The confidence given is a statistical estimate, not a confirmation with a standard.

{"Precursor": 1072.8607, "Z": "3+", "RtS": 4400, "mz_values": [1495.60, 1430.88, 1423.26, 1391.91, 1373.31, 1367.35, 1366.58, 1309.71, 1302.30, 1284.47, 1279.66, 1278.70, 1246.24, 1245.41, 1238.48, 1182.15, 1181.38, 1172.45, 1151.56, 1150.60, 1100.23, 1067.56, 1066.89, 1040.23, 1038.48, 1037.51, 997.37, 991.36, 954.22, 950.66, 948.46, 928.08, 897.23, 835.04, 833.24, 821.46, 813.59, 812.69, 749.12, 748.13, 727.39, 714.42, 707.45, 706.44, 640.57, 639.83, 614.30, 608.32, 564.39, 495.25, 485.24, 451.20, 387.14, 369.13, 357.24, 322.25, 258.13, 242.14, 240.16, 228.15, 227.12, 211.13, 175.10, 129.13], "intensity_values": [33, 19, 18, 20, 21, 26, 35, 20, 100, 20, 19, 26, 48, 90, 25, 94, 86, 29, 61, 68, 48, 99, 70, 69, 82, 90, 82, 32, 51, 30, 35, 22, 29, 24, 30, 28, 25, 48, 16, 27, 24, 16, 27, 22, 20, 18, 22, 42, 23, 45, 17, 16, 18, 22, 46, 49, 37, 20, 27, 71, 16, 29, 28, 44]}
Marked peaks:
y1	175.10
b2-17	211.13
b2	228.15
y2	322.25
b3	357.24
y3	451.20
b4	485.24
y4	564.39
b5	614.30
y10(2+)	639.83
b6	727.39
y12(2+)	748.13
y6	821.46
y14(2+)	833.24
y7	950.66
y23(3+)	954.22
y24(3+)	997.37
y8	1037.51
y25(3+)	1040.23
parent-18(3+)	1066.89
y18(2+)	1100.23
y9	1150.60
y9 iso1	1151.56
y19(2+)	1181.38
y20(2+)	1245.41
y10	1278.70
y10 iso1	1279.66
y21(2+)	1302.30
y22(2+)	1366.58
y23(2+)	1430.88
y24(2+)	1495.60
Call: VQEQELKYEFEQ[+0.9840]GLSEKLSEQELEFR - more likely than not, 65%

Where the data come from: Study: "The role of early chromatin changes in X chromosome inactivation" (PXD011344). The biological material was derived from Mus musculus. Digestion protease: trypsin. Note that the data were acquired on Orbitrap Fusion with HCD fragmentation. Fragments were measured at unit resolution, so match them within 0.5 m/z.